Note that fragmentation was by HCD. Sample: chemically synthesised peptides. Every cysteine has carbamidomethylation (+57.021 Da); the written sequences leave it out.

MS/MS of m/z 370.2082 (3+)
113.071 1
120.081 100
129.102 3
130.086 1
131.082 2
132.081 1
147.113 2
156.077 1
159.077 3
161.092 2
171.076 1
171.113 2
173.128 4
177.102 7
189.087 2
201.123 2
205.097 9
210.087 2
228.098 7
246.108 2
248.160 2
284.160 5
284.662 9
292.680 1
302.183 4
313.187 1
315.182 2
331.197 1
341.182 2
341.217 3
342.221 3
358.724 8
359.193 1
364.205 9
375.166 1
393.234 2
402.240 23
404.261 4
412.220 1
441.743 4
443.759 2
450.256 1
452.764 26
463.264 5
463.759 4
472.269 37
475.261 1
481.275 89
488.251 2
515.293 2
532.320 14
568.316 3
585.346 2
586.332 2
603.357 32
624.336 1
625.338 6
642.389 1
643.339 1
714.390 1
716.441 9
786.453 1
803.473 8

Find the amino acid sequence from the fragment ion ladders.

Since the precursor at m/z 370.2082 has charge 3+, its neutral mass is 1107.603 Da.

The y ions, taken from the C-terminus, build up from water plus a proton (19.018):
y1 147.113: +128.095 = K
y2 248.160: +101.047 = T
y3 404.261: +156.101 = R
y4 532.320: +128.059 = Q
y5 603.357: +71.037 = A
y6 716.441: +113.084 = L/I
y7 803.473: +87.032 = S
From the last y ion to the intact peptide (MH+): 305.14 = an unread stretch

From these steps alone: {305.14}SLAQRTK. L stands for leucine or isoleucine, which have the same mass.

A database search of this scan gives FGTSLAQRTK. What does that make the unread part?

305.14: FGT, 305.138 by calculation
The whole peptide comes to 1107.604 Da, against 1107.603 measured.

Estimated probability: 0.99
Assignments: 120.08 F immonium; 129.10 y1-18; 130.09 y1-17; 131.08 int GT-28; 147.11 y1; 159.08 int GT; 161.09 int TS-28; 171.08 int TS-18; 173.13 int SL-28; 177.10 a2; 189.09 int TS; 201.12 int SL; 205.10 b2; 228.10 int GTS-18; 246.11 int GTS; 248.16 y2; 302.18 y5^2+; 313.19 int LAQ; 358.72 y6^2+; 359.19 int GTSL; 364.21 precursor-18^3+; 375.17 b4-18; 393.23 y7-18^2+; 402.24 y7^2+; 404.26 y3; 443.76 y8-18^2+; 452.76 y8^2+; 472.27 y9-18^2+; 481.28 y9^2+; 488.25 b5-18; 515.29 y4-17; 532.32 y4; 585.35 y5-18; 586.33 y5-17; 603.36 y5; 716.44 y6; 786.45 y7-17; 803.47 y7